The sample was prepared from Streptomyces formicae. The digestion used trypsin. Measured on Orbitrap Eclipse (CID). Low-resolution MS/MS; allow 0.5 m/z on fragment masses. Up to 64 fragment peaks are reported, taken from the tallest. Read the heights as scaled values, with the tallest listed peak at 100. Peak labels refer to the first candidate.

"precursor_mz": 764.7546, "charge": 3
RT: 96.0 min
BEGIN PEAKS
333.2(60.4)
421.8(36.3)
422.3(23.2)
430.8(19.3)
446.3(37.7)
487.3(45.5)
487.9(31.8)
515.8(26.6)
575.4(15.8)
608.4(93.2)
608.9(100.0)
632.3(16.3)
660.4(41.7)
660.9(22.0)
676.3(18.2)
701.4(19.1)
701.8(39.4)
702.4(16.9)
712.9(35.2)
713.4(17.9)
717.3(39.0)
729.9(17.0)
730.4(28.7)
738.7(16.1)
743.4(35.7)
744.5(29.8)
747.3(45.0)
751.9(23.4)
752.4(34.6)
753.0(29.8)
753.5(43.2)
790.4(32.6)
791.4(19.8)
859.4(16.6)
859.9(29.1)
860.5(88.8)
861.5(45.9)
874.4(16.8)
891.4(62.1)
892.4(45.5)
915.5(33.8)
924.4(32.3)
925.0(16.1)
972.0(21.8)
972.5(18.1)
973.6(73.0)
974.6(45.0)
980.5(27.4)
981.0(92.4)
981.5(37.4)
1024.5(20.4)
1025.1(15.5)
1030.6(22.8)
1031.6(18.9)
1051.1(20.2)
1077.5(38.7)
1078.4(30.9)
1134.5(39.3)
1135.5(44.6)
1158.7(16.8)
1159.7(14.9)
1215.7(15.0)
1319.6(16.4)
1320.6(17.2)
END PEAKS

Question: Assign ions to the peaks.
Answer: {"y3": 333.2, "b5 2+": 430.8, "y4": 446.3, "b7 2+": 515.8, "y5": 575.4, "b9 2+": 608.4, "y11 2+ or a3": 632.3, "b3 or y12 2+": 660.4, "y6": 676.3, "b10 2+": 701.8, "y13 2+": 717.3, "b4-H2O or b11-H2O 2+": 743.4, "b11 2+": 752.4, "y7": 790.4, "y7 13C": 791.4, "b13 2+": 859.9, "b5": 860.5, "b5 13C": 861.5, "y8-NH3": 874.4, "y8": 891.4, "y8 13C": 892.4, "b14 2+": 924.4, "b6": 973.6, "b6 13C": 974.6, "b15 2+": 981.0, "b16 2+": 1024.5, "b7": 1030.6, "b7 13C": 1031.6, "y9": 1077.5, "y9 13C": 1078.4, "y10": 1134.5, "b8": 1158.7, "b8 13C": 1159.7, "b9": 1215.7, "y12": 1319.6}

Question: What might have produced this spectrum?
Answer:
1. (tmtpro)-EILTVIGQGWTNTEISAR [99%]

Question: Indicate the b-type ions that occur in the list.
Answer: b5, b6, b7, b8, b9, b10, b11, b13, b14, b15 and b16.

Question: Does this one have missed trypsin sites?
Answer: No missed sites.

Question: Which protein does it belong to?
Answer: Putative two-component system response regulator (KY5_3847, A0A291QBN3), residues 165 to 182.

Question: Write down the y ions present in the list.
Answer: y3, y4, y5, y6, y7, y8, y9, y10, y12 and y13.